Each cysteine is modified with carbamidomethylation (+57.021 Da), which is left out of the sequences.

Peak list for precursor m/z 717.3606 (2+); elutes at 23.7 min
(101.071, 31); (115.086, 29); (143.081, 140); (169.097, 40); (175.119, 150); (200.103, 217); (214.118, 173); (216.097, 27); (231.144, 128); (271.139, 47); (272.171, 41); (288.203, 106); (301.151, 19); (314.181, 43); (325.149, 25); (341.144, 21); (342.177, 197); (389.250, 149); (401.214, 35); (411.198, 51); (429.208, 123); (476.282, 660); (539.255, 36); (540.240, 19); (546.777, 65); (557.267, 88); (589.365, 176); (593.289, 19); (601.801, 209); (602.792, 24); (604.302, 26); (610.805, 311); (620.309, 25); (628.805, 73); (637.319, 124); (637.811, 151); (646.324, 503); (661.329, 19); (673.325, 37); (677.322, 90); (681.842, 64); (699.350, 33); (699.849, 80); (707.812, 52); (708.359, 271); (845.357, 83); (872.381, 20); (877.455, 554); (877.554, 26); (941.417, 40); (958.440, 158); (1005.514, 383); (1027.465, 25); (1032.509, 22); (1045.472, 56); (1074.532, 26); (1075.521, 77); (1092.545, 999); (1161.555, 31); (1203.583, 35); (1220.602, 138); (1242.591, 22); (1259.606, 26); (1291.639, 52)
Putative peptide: AAAQSQCQISTLR
Confidence: near certain
Mods: only the fixed ones
Elemental formula: C57H100N20O21S
Mass error: -1.8 ppm
Precursor neutral mass: 1432.707 Da
Stretches of unproven order: C7-Q8
Peak identities:
175.119,y1
288.203,y2
389.250,y3
476.282,y4
589.365,y5
877.455,y7
1005.514,y8
1092.545,y9
546.777,y9++
1220.602,y10
610.805,y10++
1291.639,y11
646.324,y11++
681.842,y12++
143.081,b2
214.118,b3
342.177,b4
429.208,b5
557.267,b6
845.357,b8
958.440,b9
1045.472,b10
1259.606,b12
1074.532,y9-H2O
1075.521,y9-NH3
1203.583,y10-NH3
601.801,y10-H2O++
637.319,y11-H2O++
637.811,y11-NH3++
673.325,y12-NH3++
325.149,b4-NH3
411.198,b5-H2O
539.255,b6-H2O
540.240,b6-NH3
941.417,b9-NH3
1027.465,b10-H2O
115.086,a2
314.181,a4
401.214,a5
708.359,p-H2O++
200.103,AQ internal
216.097,QS internal
271.139,AAQ internal
101.071,imm. Q

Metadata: Experimental condition: run type: standard. The fragments were produced by HCD. No biological sample was used; the peptides were synthesised.